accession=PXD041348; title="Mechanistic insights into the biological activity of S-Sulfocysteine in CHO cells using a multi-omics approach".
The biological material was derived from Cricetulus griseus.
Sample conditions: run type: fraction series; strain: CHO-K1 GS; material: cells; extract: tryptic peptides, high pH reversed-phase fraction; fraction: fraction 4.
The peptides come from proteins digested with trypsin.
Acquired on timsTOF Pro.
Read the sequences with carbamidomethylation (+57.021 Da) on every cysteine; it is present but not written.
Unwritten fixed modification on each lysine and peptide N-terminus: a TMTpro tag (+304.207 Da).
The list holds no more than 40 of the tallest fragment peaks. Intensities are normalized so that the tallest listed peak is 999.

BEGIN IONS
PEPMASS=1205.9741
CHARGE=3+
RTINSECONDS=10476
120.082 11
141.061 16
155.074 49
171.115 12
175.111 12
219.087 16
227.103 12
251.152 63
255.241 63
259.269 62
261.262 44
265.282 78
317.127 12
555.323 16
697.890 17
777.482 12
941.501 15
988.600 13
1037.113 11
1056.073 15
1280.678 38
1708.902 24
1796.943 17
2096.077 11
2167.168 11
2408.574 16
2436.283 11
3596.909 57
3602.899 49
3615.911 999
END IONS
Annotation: 555.323 [y5]; 941.501 [b6]; 1280.678 [b9 +PEL]; 1796.943 [b13]; 2436.283 [b20-NH3]; 3615.911 [parent]; 120.082 [imm(F)]
Suggested sequence: FTVAMSPELIQQFLQATVSGLHETQPPSVR
Confidence in the match: weak, 60%
Observed mass: 3614.900 Da